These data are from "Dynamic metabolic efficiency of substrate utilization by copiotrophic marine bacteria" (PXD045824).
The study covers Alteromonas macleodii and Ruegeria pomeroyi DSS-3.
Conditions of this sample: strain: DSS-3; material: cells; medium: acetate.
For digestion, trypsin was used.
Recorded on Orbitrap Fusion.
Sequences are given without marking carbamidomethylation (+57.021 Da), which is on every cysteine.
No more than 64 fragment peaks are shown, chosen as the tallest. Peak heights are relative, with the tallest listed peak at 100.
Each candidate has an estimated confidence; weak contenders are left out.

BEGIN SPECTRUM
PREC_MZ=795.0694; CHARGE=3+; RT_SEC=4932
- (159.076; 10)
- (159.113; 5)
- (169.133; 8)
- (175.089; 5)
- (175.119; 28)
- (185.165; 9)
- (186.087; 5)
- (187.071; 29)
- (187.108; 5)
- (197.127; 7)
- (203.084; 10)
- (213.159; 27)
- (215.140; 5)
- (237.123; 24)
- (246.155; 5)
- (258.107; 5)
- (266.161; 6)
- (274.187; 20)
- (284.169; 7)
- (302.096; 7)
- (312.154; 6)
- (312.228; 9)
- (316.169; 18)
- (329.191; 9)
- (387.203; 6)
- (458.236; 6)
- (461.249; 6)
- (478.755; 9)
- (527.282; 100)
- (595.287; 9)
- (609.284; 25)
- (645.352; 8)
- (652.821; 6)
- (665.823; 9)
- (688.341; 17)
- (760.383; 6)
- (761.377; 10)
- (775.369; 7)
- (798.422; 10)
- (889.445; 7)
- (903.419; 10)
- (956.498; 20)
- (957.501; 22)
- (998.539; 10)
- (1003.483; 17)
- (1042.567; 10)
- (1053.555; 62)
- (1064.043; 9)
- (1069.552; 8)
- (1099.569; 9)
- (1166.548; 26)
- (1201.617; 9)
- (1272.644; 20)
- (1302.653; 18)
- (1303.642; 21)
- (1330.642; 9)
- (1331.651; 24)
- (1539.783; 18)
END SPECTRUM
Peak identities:
159.076: a2
169.133: internal PV-CO
175.119: y1
187.071: b2
197.127: internal PV
258.107: b3
274.187: y2
312.154: internal PVD
478.755: y8^2
527.282: y9^2
609.284: b12^2
645.352: y5
665.823: b13^2
760.383: y6
956.498: y8
957.501: y8 isotope
1053.555: y9
1302.653: a13
1330.642: b13
Best match: GEAPNTERPGAHLPPVDLEEVR
ID confidence: good, 90%
Modified residues: none | Formula: C102H163N31O35 | Calculated monoisotopic mass: 2382.1928 Da | Precursor error: -2.7 ppm | Matched intensity: 48% | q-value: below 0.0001 | Organism: Ruegeria pomeroyi | Neutral mass: 2382.186 Da | Residues whose order the peaks leave open: G1-E2, P4-H12, P15-V16, L18-E20
Looks chimeric with: VLVIYNQEASGIER (2+), giving b2 213.159, b3 312.228, y7 761.377, y9 1003.483, y10 1166.548